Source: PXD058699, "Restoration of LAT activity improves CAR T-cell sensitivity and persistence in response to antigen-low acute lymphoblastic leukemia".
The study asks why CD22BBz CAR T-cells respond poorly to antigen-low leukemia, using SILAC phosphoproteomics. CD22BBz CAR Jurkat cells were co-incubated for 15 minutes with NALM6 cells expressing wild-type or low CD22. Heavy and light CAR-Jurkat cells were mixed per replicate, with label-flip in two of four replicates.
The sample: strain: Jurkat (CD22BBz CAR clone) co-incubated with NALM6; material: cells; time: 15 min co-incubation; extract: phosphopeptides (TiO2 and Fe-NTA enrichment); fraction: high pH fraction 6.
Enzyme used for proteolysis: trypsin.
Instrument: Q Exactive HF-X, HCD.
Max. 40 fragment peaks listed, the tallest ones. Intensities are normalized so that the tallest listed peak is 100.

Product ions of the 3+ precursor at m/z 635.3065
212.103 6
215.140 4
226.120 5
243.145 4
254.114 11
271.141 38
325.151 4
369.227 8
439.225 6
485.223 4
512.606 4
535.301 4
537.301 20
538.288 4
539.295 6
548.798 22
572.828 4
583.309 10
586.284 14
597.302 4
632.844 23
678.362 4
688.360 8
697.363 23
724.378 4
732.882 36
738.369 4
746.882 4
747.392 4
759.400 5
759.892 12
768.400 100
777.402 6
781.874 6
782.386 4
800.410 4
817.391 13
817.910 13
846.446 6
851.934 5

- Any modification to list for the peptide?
  Yes: phosphorylation on S8.

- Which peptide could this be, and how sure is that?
  NGVAAEVS[+79.9663]PAKEENPRR
P(correct): 99%

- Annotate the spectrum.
  800.410	y6+
548.798	y9++ +PAK
781.874	y13++
817.391	y14++ +A
271.141	b3+ +NGV
782.386	y6-H2O+
583.309	y10-H3PO4++
632.844	y11-H3PO4++
697.363	y12-H3PO4++
732.882	y13-H3PO4++
768.400	y14-H3PO4++
846.446	y16-H3PO4++
254.114	b3-NH3+
325.151	b4-NH3+
738.369	b15-H3PO4++
243.145	a3+
212.103	int NP